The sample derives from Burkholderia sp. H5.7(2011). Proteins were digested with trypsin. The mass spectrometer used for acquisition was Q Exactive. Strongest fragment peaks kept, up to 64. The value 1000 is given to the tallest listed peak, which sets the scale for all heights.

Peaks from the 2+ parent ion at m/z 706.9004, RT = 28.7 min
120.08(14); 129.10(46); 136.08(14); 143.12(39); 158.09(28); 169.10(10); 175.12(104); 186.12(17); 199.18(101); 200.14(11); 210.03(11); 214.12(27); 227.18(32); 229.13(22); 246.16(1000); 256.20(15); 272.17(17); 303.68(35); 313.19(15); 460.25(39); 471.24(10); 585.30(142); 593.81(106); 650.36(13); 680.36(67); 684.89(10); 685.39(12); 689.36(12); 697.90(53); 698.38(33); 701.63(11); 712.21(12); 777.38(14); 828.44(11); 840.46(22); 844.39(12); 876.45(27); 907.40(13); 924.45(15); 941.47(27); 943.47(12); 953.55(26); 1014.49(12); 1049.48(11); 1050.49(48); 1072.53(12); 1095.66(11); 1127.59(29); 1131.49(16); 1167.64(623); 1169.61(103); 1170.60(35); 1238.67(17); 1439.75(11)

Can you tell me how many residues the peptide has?
A total of 13 residues.

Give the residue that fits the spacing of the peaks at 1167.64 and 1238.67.
Difference 71.03, in line with alanine (A) (residue mass 71.04).

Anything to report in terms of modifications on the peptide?
None.

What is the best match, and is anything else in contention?
LIPGRVSTEVDAR
Reliability: confident, 99%
Not ruled out: none close

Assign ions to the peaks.
158.09 y1-NH3 | 175.12 y1 | 199.18 a2 | 227.18 b2 | 229.13 y2-NH3 | 246.16 y2 | 460.25 y4 | 585.30 y11-NH3^2+ | 593.81 y11^2+ | 650.36 y12^2+ | 697.90 prec-H2O^2+ | 698.38 prec-NH3^2+ | 777.38 y7 | 876.45 y8 | 953.55 b9 | 1072.53 y10-NH3 | 1167.64 b11 | 1238.67 b12